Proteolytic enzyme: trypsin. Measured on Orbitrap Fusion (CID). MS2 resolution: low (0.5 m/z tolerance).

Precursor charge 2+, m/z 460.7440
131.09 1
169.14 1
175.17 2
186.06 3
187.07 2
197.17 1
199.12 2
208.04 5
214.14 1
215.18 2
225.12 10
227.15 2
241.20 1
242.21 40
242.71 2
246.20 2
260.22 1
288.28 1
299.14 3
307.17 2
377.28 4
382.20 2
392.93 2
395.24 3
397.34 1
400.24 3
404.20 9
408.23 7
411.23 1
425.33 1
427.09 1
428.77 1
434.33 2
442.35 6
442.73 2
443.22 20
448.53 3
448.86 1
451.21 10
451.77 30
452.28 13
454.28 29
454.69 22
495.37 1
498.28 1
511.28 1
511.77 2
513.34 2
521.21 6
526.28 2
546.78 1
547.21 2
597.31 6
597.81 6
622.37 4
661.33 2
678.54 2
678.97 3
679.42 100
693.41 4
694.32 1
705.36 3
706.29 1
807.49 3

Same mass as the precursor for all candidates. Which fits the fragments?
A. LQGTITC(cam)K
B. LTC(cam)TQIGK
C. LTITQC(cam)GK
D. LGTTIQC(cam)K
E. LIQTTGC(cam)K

A, which is LQGTITC(cam)K. A count of matched b and y ions gives 11 for A, 5 for B, 6 for C, 3 for D and 5 for E.

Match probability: 99%
Fragment assignments: y3 at 408.23 | y5 at 622.37 | y6 at 679.42 | y7 at 807.49 | y7^2+ at 404.20 | b2 at 242.21 | b3 at 299.14 | b4 at 400.24 | b2-NH3 at 225.12 | b6-NH3 at 597.31 | prec-H2O^2+ at 451.77